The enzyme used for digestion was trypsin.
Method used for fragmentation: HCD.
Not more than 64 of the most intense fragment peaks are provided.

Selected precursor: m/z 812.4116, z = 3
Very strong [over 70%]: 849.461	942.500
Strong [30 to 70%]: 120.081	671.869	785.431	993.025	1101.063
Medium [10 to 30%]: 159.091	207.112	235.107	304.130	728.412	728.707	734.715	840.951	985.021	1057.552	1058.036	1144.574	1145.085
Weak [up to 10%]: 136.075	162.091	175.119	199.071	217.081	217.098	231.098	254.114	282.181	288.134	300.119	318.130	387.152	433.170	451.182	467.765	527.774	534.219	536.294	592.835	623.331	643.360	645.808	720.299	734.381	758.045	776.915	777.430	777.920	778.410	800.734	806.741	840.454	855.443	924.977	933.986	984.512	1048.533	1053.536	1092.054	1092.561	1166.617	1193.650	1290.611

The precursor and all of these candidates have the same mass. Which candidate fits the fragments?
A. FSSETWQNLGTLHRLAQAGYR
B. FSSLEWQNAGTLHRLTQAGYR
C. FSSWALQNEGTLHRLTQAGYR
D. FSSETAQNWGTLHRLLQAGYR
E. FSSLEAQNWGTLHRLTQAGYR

Option A. Number of matched b and y ions: 16 for A, 5 for B, 5 for C, 8 for D and 5 for E.

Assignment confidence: 0.99
Interpreted peaks: 120.081 [Imm-F], 136.075 [Imm-Y], 159.091 [Imm-W], 175.119 [y1], 199.071 [int SE-H2O], 207.112 [a2], 217.081 [int SE], 217.098 [b2-H2O], 231.098 [int ET], 235.107 [b2], 288.134 [int TW], 300.119 [int SET-H2O], 304.130 [b3-H2O], 318.130 [int SET], 433.170 [b4-H2O], 451.182 [b4], 467.765 [y8^2], 534.219 [b5-H2O], 536.294 [y9^2], 592.835 [y10^2], 643.360 [y11^2], 671.869 [y12^2], 720.299 [b6-H2O], 728.412 [y13^2], 734.381 [y19^3], 734.715 [y19^3+i], 776.915 [y14-NH3^2], 785.431 [y14^2], 806.741 [precursor-NH3^3], 840.454 [y15-H2O^2], 840.951 [y15-NH3^2], 849.461 [y15^2], 933.986 [y16-NH3^2], 942.500 [y16^2], 984.512 [y17-NH3^2], 985.021 [y17-NH3^2+i], 993.025 [y17^2], 1048.533 [y18-H2O^2], 1057.552 [y18^2], 1092.054 [y19-H2O^2], 1092.561 [y19-H2O^2+i], 1101.063 [y19^2], 1144.574 [y20^2], 1145.085 [y20^2+i]